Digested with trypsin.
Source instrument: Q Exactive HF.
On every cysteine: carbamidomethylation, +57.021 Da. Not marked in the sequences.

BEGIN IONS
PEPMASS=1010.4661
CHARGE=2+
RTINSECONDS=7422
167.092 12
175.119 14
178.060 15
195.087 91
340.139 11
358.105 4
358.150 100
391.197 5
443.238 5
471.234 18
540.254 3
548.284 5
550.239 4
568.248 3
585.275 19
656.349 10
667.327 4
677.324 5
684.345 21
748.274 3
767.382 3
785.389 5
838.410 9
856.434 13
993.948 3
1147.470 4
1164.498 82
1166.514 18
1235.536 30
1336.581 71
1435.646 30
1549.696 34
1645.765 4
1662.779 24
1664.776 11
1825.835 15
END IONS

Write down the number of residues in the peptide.
Length: 17 residues.

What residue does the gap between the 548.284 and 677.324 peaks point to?
gap=129.040; residue=glutamate (E); residue mass=129.043

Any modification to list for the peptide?
The answer is no.

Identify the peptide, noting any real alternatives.
GHYLNVTAPTCEEMLER (99%)

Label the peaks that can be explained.
167.092 = a2 | 175.119 = y1 | 195.087 = b2 | 340.139 = b3-H2O | 358.150 = b3 | 391.197 = internal YLN | 443.238 = a4 | 471.234 = b4 | 548.284 = y4 | 568.248 = b5-NH3 | 585.275 = b5 | 656.349 = a6 | 677.324 = y5 | 684.345 = b6 | 767.382 = b7-H2O | 785.389 = b7 | 838.410 = b8-H2O | 856.434 = b8 | 1147.470 = y9-NH3 | 1164.498 = y9 | 1235.536 = y10 | 1336.581 = y11 | 1435.646 = y12 | 1549.696 = y13 | 1645.765 = y14-NH3 | 1662.779 = y14 | 1825.835 = y15

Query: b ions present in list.
b2, b3, b4, b5, b6, b7 and b8.

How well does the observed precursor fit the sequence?
The m/z calculates to 1010.4668, so the error is -0.7 ppm.